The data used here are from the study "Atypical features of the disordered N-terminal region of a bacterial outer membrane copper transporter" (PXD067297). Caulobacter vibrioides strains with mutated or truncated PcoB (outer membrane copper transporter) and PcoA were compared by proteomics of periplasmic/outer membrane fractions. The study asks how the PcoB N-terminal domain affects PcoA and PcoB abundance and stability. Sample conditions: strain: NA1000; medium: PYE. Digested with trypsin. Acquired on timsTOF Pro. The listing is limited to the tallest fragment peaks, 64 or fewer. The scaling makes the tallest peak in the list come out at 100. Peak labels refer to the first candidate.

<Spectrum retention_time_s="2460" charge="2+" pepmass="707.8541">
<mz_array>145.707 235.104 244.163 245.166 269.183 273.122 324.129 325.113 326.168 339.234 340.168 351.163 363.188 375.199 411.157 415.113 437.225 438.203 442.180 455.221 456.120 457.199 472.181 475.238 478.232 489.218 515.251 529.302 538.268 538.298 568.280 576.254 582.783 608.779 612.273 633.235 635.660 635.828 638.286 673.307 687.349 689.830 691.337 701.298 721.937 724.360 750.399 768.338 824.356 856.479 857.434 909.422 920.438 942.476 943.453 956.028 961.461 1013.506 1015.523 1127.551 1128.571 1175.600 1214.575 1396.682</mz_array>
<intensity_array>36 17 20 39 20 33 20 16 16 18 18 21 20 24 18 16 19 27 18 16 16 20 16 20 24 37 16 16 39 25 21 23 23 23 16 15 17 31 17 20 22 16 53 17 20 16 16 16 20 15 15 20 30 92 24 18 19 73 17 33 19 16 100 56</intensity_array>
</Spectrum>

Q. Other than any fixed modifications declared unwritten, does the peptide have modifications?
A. No, nothing to report.

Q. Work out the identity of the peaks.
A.
* 244.16 = y2
* 375.20 = y3
* 455.22 = b5-H2O
* 538.27 = y4
* 691.34 = y6-NH3
* 942.48 = y8
* 1013.51 = y9
* 1127.55 = y10
* 1214.58 = y11

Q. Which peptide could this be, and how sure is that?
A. SISNASFGIYMPK
P(correct): 0.99

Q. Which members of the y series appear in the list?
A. y2, y3, y4, y8, y9, y10 and y11.